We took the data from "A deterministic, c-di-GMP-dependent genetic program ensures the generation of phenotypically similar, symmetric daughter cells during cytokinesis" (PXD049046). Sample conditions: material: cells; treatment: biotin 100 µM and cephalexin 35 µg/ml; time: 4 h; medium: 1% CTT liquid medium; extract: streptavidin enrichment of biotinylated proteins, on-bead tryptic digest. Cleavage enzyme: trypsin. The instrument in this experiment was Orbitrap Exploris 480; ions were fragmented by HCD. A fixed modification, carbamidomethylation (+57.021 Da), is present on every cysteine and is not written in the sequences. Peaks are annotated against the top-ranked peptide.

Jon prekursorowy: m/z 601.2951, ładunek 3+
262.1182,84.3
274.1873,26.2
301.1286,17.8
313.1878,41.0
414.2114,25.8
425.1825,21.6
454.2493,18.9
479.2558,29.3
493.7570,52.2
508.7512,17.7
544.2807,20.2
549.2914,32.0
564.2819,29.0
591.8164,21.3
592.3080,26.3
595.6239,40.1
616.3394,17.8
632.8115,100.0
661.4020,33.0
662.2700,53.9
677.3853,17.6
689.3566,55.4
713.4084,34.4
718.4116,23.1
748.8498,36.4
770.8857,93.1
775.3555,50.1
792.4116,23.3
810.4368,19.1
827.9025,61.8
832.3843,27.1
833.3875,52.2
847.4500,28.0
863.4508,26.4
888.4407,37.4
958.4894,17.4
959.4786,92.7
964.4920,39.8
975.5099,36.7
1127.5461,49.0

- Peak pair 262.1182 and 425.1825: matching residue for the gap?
  The observed gap, 163.0643, agrees with the residue mass of tyrosine (Y), 163.0633.

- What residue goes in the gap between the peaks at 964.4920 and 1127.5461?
  It works out to 163.0541, which fits tyrosine (Y) (residue mass 163.0633).

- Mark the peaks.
  549.2914 = y5, 677.3853 = y6, 792.4116 = y7, 863.4508 = y8, 964.4920 = y9, 1127.5461 = y10, 564.2819 = y10++, 632.8115 = y11++, 689.3566 = y12++, 770.8857 = y13++, 827.9025 = y14++, 262.1182 = b2, 425.1825 = b3, 595.6239 = precursor-NH3+++, 301.1286 = int(HY), 414.2114 = int(YLH)

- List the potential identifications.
  FNYLHYTADKTATEK, 0.99
Probable second peptide in the scan: LQALLADEDGR, charge 2, m/z 600.81; its peaks: 313.1878 = b3, 662.2700 = y6, 775.3555 = y7, 888.4407 = y8, 959.4786 = y9